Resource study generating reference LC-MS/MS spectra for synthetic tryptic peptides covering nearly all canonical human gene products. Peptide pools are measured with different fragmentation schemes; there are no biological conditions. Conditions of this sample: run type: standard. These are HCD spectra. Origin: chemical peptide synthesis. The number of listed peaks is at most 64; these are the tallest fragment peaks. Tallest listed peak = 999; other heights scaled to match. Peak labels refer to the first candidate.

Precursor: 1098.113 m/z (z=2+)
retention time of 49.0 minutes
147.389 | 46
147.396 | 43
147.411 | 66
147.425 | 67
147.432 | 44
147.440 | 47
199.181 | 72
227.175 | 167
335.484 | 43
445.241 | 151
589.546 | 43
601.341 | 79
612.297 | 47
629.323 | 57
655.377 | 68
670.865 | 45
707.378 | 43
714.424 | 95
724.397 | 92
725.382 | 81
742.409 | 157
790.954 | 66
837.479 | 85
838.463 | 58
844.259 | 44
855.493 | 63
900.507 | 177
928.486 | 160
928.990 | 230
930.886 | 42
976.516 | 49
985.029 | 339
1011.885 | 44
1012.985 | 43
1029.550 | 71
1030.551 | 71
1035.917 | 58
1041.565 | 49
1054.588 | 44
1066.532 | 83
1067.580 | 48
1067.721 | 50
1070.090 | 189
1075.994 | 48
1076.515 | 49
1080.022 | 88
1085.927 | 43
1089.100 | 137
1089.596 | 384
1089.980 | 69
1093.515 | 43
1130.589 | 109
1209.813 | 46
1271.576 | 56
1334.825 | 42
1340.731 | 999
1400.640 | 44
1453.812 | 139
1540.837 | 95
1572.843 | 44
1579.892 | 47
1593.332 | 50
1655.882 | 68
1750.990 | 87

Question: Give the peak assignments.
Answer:
1340.731 y11
1089.596 precursor-NH3 2+
985.029 y17 2+
928.990 y16 2+ isotope
900.507 y7
227.175 b2
928.486 y16 2+
742.409 b7
445.241 y4
1453.812 y12
1089.100 precursor-H2O 2+
1130.589 y9
1540.837 y13
714.424 y6
724.397 b7-H2O
1750.990 b15
837.479 b8-H2O
725.382 b7-NH3
601.341 y5
199.181 a2
1030.551 y8 isotope
1029.550 y8
655.377 b6
855.493 b8
838.463 b8-NH3
976.516 y17-NH3 2+
1041.565 y18 2+
670.865 y11 2+

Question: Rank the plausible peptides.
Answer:
- IIISNNSLPITEWIRPNSK, high

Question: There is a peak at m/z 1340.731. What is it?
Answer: m/z 1340.731 represents y11, namely the last 11 residues (PITEWIRPNSK), charge 1+.

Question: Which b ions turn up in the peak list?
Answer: b2, b6, b7, b8 and b15.

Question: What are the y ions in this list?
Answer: y4, y5, y6, y7, y8, y9, y11, y12, y13, y16, y17 and y18.